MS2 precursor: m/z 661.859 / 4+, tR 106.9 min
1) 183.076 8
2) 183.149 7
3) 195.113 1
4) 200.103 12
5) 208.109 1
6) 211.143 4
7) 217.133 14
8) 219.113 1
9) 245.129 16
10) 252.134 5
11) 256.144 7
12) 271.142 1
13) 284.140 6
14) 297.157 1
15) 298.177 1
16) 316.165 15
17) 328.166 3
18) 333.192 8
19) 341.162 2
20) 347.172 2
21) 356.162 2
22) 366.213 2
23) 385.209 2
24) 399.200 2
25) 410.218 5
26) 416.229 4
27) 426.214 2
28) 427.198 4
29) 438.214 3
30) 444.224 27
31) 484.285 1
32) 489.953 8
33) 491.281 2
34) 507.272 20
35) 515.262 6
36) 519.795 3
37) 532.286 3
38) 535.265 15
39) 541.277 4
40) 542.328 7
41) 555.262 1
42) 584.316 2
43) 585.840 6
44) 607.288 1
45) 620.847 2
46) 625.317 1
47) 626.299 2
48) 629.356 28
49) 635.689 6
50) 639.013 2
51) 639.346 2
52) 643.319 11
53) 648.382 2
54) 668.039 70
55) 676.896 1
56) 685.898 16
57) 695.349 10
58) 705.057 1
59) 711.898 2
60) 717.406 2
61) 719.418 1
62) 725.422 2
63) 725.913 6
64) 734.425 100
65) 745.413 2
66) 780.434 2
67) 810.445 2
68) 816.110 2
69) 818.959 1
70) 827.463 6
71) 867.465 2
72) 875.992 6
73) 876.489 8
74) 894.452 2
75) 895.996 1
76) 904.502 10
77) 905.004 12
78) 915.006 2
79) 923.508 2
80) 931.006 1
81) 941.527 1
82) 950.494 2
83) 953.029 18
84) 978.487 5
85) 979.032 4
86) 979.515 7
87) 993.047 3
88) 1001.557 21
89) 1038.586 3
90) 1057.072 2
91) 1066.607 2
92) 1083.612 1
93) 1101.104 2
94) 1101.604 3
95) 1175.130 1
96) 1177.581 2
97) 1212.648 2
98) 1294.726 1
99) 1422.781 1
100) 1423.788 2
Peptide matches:
1. AQPFAQPPGPWPLSSPGPR(+28.03)LVFNR (80%)
Observed mass: 2643.407 Da
Annotated peaks:
y13++: 734.425
y18+++: 668.039
y11++: 629.356
b4: 444.224
y18++: 1001.557
y17++: 953.029
internal-PF: 245.129
y12++: 685.898
internal-PPGPW: 535.265
internal-PFA: 316.165
internal-PF-CO: 217.133
y16++ M+1: 905.004
b2: 200.103
b6: 643.319
y16++: 904.502
b2-NH3: 183.076
y13+++: 489.953
y15++ M+1: 876.489
internal-PL-CO: 183.149
internal-PW-CO: 256.144
y9++: 542.328
y13-NH3++: 725.913
y15++: 875.992
y14++: 827.463
y17+++: 635.689
b5: 515.262
internal-PW: 284.140
y10++: 585.840
internal-PPG: 252.134
a4: 416.229
internal-PFAQP: 541.277
internal-PL: 211.143
b4-NH3: 427.198
y20++ M+1: 1101.604
internal-PGPW: 438.214
y18-NH3++: 993.047
y13-H2O++: 725.422
internal-FAQ: 347.172
y19-NH3++: 1057.072
b9: 894.452
b6-NH3: 626.299
y5: 648.382
y11-NH3++: 620.847
y20++: 1101.104
internal-GPW: 341.162
b4-H2O: 426.214
b11: 1177.581
internal-PLSS: 385.209
y9-NH3: 1066.607
internal-FA: 219.113
internal-PLS: 298.177
y12-H2O++: 676.896
y16-NH3++: 895.996
b3: 297.157
internal-PP: 195.113
y14-NH3++: 818.959

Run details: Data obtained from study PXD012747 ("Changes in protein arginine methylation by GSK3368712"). Organism of origin: Homo sapiens. Enzymatic digestion was performed using trypsin. Peptide fragmentation: HCD.